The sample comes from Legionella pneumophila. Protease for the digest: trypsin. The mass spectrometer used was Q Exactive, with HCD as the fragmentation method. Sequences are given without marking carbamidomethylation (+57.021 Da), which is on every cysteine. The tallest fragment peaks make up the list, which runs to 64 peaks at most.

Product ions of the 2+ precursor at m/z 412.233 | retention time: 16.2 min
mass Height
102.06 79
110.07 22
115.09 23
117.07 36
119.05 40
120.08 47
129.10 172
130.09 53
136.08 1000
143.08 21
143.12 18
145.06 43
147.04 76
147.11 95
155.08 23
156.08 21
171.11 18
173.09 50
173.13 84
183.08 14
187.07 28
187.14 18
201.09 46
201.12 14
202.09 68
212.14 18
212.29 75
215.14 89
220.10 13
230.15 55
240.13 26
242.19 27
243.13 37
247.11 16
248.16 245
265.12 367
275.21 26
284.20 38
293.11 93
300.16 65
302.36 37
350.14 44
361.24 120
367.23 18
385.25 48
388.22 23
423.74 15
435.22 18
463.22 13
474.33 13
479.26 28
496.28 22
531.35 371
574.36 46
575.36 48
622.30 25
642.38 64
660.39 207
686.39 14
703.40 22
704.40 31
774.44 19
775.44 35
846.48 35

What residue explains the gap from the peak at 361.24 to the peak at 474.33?
Observed difference: 113.09. Matching residue: leucine or isoleucine (L/I). Residue mass: 113.08.

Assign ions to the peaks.
102.06 → imm E
129.10 → y1-18
130.09 → y1-17
136.08 → imm Y
143.12 → GI-28 internal
147.11 → y1
171.11 → GI internal
187.07 → EG internal
187.14 → IT-28 internal
215.14 → IT internal
230.15 → y2-18
248.16 → y2
265.12 → a2
284.20 → GII internal
293.11 → b2
300.16 → EGI internal
350.14 → b3
361.24 → y3
385.25 → GIIT internal
435.22 → a4
463.22 → b4
474.33 → y4
531.35 → y5
642.38 → y6-18
660.39 → y6

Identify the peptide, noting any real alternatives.
  YEGIITK, probability 0.99

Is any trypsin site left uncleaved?
Zero.

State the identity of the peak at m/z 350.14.
The signal at m/z 350.14 is annotated b3: the first 3 residues (YEG), charge 1+.

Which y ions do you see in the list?
y1, y2, y3, y4, y5 and y6.